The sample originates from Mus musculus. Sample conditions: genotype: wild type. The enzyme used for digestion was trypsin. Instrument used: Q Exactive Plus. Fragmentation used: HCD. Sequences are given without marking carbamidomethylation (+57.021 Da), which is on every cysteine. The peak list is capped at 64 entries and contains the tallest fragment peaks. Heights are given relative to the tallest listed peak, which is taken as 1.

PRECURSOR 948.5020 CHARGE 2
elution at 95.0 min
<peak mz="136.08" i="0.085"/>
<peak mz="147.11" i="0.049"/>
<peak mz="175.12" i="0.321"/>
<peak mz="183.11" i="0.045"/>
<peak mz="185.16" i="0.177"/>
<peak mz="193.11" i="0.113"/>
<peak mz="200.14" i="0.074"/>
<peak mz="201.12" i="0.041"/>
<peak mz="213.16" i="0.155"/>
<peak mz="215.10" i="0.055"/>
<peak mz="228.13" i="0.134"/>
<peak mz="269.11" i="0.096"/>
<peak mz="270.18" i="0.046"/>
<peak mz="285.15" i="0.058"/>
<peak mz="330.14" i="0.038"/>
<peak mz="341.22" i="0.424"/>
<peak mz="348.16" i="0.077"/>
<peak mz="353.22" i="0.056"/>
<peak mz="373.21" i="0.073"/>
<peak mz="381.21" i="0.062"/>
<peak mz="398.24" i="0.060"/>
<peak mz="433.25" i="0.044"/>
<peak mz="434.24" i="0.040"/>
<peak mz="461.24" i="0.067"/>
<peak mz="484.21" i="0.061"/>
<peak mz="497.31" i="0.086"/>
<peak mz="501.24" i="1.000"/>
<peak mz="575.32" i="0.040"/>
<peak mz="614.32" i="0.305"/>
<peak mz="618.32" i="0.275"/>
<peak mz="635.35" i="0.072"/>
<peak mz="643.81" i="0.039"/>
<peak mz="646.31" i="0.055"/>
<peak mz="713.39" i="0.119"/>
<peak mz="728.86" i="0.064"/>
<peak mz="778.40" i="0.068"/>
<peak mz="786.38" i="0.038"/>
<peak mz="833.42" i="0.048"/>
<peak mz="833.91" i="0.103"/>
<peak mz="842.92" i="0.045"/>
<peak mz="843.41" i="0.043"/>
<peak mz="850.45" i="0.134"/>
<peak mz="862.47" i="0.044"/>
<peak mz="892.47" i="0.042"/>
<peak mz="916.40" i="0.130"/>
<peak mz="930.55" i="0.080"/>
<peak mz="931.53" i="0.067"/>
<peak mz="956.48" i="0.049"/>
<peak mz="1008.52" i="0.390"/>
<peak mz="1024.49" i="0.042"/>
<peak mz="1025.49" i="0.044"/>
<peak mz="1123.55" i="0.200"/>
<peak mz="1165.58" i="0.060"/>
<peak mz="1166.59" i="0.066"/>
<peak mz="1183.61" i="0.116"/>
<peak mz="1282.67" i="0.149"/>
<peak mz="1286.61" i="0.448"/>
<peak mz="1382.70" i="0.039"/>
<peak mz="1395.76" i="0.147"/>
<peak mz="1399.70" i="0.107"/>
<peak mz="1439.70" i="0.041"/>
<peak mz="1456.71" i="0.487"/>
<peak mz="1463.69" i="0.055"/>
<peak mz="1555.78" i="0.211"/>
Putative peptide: LVQVGIYN[Deamidated]GTHVIPNDR
P(correct): 0.99
Mods: deamidation on N8
Formula: C84H134N24O26
Theoretical neutral mass: 1894.9901 Da
Share of listed intensity explained: 74%
Taxon: Mus musculus
Order taken from the database: L1-V2, G9-T10, P14-D16
What each peak is: {"175.12": "y1", "501.24": "y4", "614.32": "y5", "713.39": "y6", "850.45": "y7", "1008.52": "y9", "1123.55": "y10", "1286.61": "y11", "643.81": "y11++", "1399.70": "y12", "1456.71": "y13", "728.86": "y13++", "1555.78": "y14", "778.40": "y14++", "213.16": "b2", "341.22": "b3", "497.31": "b5", "1183.61": "b11", "1282.67": "b12", "1395.76": "b13", "484.21": "y4-NH3", "833.42": "y7-NH3", "1439.70": "y13-NH3", "833.91": "y15-NH3++", "185.16": "a2", "200.14": "int. VQ-CO", "228.13": "int. VQ", "270.18": "int. VGI", "285.15": "int. QVG", "398.24": "int. QVGI", "433.25": "int. VGIY", "136.08": "imm Y"}